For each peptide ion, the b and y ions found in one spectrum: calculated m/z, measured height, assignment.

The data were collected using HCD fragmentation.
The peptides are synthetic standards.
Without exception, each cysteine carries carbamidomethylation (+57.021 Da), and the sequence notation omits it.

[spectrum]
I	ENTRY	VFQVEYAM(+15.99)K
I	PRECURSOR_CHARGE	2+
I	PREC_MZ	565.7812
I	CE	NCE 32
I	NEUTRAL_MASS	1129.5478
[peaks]
	147.11:12 y1
	247.14:55 b2
	294.15:33 y2
	365.19:37 y3
	375.20:52 b3
	442.71:5 y7^2
	474.27:4 b4
	516.25:9 y8^2
	528.25:48 y4
	657.29:69 y5
	756.36:100 y6
	884.42:65 y7
	1031.49:19 y8

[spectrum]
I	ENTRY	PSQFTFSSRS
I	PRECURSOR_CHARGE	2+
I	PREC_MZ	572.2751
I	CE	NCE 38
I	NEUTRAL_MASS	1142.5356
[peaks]
	106.05:1 y1
	185.09:35 b2
	262.15:5 y2
	313.15:29 b3
	349.18:16 y3
	436.22:43 y4
	460.22:5 b4
	583.28:56 y5
	684.33:100 y6
	831.40:96 y7
	959.46:54 y8
	1046.49:99 y9

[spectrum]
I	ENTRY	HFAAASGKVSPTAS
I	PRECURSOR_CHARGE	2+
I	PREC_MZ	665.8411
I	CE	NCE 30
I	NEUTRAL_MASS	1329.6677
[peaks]
	177.09:4 y2
	285.13:100 b2
	356.17:12 b3
	375.19:28 y4
	427.21:16 b4
	498.25:16 b5
	577.80:18 b12^2
	613.32:36 b13^2
	746.40:5 y8
	833.44:14 y9
	869.46:8 b9
	904.47:10 y10
	956.49:17 b10
	975.51:14 y11
	1046.55:53 y12
	1193.62:17 y13

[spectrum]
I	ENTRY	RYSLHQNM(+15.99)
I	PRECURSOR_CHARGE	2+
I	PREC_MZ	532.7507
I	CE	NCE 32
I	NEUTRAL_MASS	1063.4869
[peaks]
	166.05:32 y1
	280.10:28 y2
	329.18:21 b5^2
	393.21:54 b6^2
	407.20:6 b3
	408.15:8 y3
	450.23:46 b7^2
	520.29:40 b4
	545.21:10 y4
	657.35:100 b5
	785.41:30 b6
	899.45:11 b7

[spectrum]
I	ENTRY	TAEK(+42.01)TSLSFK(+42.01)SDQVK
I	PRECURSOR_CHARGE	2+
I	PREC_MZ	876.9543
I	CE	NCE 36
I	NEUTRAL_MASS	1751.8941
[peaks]
	147.11:17 y1
	173.09:58 b2
	246.18:15 y2
	302.13:19 b3
	374.24:26 y3
	387.21:8 b7^2
	472.24:23 b4
	489.27:32 y4
	573.29:3 b5
	576.30:86 y5
	746.40:62 y6
	893.47:42 y7
	980.50:100 y8
	1093.59:37 y9
	1180.62:71 y10
	1264.64:3 b11
	1281.67:60 y11
	1451.77:9 y12

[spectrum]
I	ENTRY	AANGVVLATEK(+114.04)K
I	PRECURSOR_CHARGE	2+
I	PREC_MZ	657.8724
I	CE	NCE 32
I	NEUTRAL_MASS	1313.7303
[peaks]
	143.08:7 b2
	147.11:5 y1
	257.12:5 b3
	314.15:23 b4
	389.25:26 y2
	413.21:15 b5
	512.28:5 b6
	518.29:7 y3
	619.34:27 y4
	625.37:2 b7
	690.38:48 y5
	803.46:65 y6
	902.53:100 y7
	1001.60:12 y8
	1058.62:16 y9
	1172.66:5 y10

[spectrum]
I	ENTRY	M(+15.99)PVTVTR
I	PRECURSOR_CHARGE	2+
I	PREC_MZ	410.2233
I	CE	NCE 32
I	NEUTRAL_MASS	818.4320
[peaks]
	175.12:30 y1
	245.10:11 b2
	276.17:45 y2
	336.71:18 y6^2
	344.16:10 b3
	375.24:38 y3
	476.28:100 y4
	575.35:59 y5
	672.40:57 y6